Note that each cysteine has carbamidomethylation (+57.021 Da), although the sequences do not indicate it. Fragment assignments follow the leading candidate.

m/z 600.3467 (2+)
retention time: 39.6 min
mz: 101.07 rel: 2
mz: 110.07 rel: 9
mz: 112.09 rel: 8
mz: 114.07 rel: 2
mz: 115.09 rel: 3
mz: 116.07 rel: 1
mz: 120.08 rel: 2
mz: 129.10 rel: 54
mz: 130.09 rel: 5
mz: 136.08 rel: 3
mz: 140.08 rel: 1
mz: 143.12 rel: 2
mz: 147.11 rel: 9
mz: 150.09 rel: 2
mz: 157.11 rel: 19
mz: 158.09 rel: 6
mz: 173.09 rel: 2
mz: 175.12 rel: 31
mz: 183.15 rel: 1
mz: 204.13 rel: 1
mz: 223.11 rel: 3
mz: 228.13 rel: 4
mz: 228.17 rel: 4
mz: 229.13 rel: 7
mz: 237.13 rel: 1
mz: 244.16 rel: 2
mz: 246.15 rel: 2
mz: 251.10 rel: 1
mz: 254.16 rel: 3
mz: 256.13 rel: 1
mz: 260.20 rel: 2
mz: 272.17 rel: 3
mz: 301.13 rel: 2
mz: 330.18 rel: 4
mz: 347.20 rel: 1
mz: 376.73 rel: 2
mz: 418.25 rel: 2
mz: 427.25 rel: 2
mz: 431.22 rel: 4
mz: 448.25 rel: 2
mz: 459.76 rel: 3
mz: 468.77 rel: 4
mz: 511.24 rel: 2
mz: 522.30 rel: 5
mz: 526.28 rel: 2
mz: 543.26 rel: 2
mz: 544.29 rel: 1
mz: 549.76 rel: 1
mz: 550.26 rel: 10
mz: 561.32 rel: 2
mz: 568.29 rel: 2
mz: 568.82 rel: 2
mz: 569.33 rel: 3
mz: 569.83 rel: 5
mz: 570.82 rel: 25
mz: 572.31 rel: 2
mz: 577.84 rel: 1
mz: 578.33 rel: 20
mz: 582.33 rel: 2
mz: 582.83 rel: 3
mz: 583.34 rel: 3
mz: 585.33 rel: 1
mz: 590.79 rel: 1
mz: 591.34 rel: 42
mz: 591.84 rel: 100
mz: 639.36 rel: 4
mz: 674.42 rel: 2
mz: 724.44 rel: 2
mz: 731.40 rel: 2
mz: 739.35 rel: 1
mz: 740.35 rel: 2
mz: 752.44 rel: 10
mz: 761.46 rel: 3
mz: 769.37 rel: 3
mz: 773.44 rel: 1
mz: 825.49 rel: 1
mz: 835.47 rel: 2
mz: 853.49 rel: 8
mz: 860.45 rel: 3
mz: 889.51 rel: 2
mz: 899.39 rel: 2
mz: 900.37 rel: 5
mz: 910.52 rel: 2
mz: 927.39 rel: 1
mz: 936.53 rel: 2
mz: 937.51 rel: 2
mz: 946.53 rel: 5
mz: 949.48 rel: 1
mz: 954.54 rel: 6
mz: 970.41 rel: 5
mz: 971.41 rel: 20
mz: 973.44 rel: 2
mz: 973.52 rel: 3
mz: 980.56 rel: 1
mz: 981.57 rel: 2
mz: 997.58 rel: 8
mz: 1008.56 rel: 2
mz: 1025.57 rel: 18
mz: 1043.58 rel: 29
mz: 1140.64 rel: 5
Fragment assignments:
* 175.12 = y1 +R
* 246.15 = y2 +A
* 347.20 = y3 +T
* 448.25 = y4 +T
* 674.42 = y6 +LI
* 761.46 = y7 +S
* 889.51 = y8 +Q
* 946.53 = y9 +G
* 1043.58 = y10 +P
* 522.30 = y10^2+
* 254.16 = b2 +RP
* 526.28 = b5 +GQS
* 639.36 = b6 +L
* 752.44 = b7 +I
* 376.73 = b7^2+
* 853.49 = b8 +T
* 427.25 = b8^2+
* 954.54 = b9 +T
* 1025.57 = b10 +A
* 157.11 = y1-18
* 158.09 = y1-17
* 229.13 = y2-17
* 330.18 = y3-17
* 431.22 = y4-17
* 237.13 = b2-17
* 835.47 = b8-18
* 418.25 = b8-18^2+
* 936.53 = b9-18
* 937.51 = b9-17
* 468.77 = b9-18^2+
* 1008.56 = b10-17
* 724.44 = a7
* 825.49 = a8
* 997.58 = a10
* 591.34 = precursor-18^2+
* 591.84 = precursor-17^2+
* 173.09 = int TA
* 101.07 = immonium Q
* 112.09 = immonium R-17
Putative IDs:
#1 RPGQSLITTAR (fairly high, 90%)
#2 RPGQSILTTAR (very low, 10%)
Mass alone cannot separate the I and L versions.
Mods: none | Error: +0.5 ppm | Share of listed intensity explained: 56% | Backbone bonds with an ion: 10 of 10 | Precursor neutral mass: 1198.679 Da | Order not fixed by the main ion series: none

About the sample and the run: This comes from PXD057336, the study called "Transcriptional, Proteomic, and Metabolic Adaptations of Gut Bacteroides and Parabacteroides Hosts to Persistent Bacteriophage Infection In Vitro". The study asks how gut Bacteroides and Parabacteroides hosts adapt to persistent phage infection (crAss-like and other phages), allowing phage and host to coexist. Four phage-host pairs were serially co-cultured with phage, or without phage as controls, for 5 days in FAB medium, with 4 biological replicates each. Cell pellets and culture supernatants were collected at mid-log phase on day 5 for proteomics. Digestion of the proteins employed trypsin. Spectra from Orbitrap Exploris 480, fragmentation method HCD.